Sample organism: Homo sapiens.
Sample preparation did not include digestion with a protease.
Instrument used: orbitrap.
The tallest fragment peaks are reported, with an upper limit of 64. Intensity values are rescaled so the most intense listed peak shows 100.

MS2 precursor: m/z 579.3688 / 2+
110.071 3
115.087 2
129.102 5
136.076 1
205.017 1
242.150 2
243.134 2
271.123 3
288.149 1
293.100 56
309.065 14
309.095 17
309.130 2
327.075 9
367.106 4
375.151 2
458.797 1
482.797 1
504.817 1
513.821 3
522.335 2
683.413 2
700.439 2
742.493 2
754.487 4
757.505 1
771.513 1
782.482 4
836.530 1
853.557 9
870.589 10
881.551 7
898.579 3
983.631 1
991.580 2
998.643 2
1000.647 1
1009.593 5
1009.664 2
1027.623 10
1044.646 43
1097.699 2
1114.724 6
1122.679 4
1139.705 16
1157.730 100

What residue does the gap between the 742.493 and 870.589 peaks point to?
Between the peaks lies a gap of 128.096, matching lysine (K), for which the residue mass is 128.095.

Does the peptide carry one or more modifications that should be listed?
The answer is no.

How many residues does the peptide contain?
9 amino acid residues.

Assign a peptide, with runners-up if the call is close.
MRKKRVVQL [0.99]

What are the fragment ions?
742.493 (y6) | 870.589 (y7) | 288.149 (b2) | 700.439 (b5) | 898.579 (b7) | 513.821 (b8(2+)) | 242.150 (y2-H2O) | 243.134 (y2-NH3) | 853.557 (y7-NH3) | 1009.664 (y8-NH3) | 271.123 (b2-NH3) | 683.413 (b5-NH3) | 782.482 (b6-NH3) | 881.551 (b7-NH3) | 504.817 (b8-H2O(2+)) | 1157.730 (precursor)

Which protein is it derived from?
Schlafen family member 11 (SLFN11, Q7Z7L1), residues 830 to 838.

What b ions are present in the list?
b2, b5, b7 and b8.